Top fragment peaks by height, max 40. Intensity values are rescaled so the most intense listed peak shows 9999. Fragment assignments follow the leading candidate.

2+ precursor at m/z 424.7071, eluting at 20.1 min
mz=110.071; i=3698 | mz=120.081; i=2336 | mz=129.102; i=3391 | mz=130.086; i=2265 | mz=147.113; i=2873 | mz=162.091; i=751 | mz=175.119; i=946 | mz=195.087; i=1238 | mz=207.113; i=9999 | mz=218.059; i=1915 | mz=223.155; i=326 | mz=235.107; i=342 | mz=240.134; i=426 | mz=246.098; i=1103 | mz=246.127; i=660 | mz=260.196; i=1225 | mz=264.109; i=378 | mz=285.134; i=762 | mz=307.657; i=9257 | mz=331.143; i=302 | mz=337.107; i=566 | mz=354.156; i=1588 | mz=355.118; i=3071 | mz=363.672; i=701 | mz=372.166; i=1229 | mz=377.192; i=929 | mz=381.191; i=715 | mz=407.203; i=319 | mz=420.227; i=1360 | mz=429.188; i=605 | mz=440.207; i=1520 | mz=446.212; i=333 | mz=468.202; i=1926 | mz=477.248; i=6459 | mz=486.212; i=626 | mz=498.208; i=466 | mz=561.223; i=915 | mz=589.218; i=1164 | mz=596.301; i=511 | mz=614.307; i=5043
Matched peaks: [(147.113, "y1"), (260.196, "y2"), (420.227, "y3"), (477.248, "y4"), (614.307, "y5"), (307.657, "y5++"), (381.191, "y6++"), (235.107, "b2"), (372.166, "b3"), (429.188, "b4"), (589.218, "b5"), (129.102, "y1-H2O"), (130.086, "y1-NH3"), (354.156, "b3-H2O"), (207.113, "a2"), (561.223, "a5"), (195.087, "HG internal"), (218.059, "GC(+57.02) internal"), (285.134, "FH internal"), (331.143, "GC(+57.02)I internal"), (355.118, "HGC(+57.02) internal"), (468.202, "HGC(+57.02)I internal"), (110.071, "imm. H"), (120.081, "imm. F")]
Suggested sequence: SFHGC(+57.02)IK, high
Mods: carbamidomethylation on C5 | Monoisotopic mass: 847.4011 Da | Matched intensity: 86% | Protein's organism: Homo sapiens | Measured neutral mass: 847.400 Da

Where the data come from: Source species: Homo sapiens. Sample conditions: clinical group: histologically normal; time: adult; material: testis; extract: basic reversed-phase peptide fractionation; method: basic reversed-phase fractionation, LTQ Orbitrap Elite; fraction: 01. Proteolytic enzyme: trypsin. Fragmentation was done with HCD.